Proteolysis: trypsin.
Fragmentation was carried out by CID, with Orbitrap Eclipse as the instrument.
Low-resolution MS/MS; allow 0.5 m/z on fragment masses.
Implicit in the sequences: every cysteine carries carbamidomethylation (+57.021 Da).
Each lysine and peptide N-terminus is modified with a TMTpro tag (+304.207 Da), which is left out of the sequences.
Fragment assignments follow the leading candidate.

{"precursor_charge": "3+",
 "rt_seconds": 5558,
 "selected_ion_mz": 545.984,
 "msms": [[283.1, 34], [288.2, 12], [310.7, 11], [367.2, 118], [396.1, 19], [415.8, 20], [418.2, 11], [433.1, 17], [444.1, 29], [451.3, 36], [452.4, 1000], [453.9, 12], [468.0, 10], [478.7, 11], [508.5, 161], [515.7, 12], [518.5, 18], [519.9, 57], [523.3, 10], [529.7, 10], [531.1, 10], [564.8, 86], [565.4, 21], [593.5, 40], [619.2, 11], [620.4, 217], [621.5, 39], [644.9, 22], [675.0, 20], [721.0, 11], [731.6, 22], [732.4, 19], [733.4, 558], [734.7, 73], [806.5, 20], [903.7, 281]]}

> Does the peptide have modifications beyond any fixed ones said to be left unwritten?
None.

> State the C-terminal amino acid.
R = arginine.

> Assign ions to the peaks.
[(451.3, "y3 +YLR"), (903.7, "y8"), (452.4, "y8²⁺"), (620.4, "b3 +TDV"), (733.4, "b4 +L"), (564.8, "b8²⁺"), (593.5, "b9²⁺ +G"), (731.6, "b11²⁺ +YL"), (367.2, "b4²⁺ or y6-NH3²⁺"), (508.5, "y4 or b7²⁺")]

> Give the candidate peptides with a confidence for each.
TDVLPGQLGYLR (0.99)

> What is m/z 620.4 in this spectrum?
What appears at m/z 620.4 is b3, namely the first 3 residues (TDV), charge 1+.